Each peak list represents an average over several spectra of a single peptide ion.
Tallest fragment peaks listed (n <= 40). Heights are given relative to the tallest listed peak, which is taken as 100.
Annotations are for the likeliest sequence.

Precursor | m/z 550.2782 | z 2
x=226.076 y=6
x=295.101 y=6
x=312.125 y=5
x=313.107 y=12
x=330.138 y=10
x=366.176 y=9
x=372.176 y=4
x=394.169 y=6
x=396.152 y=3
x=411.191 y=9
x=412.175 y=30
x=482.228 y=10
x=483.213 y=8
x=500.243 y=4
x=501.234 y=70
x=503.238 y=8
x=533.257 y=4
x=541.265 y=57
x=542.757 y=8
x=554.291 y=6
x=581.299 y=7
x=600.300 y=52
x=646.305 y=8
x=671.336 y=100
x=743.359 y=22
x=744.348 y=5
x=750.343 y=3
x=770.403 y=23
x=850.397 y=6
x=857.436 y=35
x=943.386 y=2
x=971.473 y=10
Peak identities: {"671.336": "y7", "501.234": "y5", "541.265": "prec-H2O^2+", "600.300": "y6", "857.436": "y9", "412.175": "b4-NH3", "770.403": "y8", "313.107": "b3-NH3", "330.138": "b3", "971.473": "y10", "482.228": "b5-H2O", "411.191": "b4-H2O", "483.213": "b5-NH3", "581.299": "b6-H2O", "850.397": "b9-H2O", "226.076": "b2-NH3", "312.125": "b3-H2O", "372.176": "int(NSVA)", "500.243": "b5"}
Possible sequences:
  QNSVAVGPDGR, confident, 99%
PTMs: none
Molecular formula: C44H74N16O17
Calculated monoisotopic mass: 1098.5418 Da
Explained intensity: 83%
Bonds covered: 6 of 10
Order taken from the database: G7-R11

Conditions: Sample: Zea mays. The method of fragmentation was CID.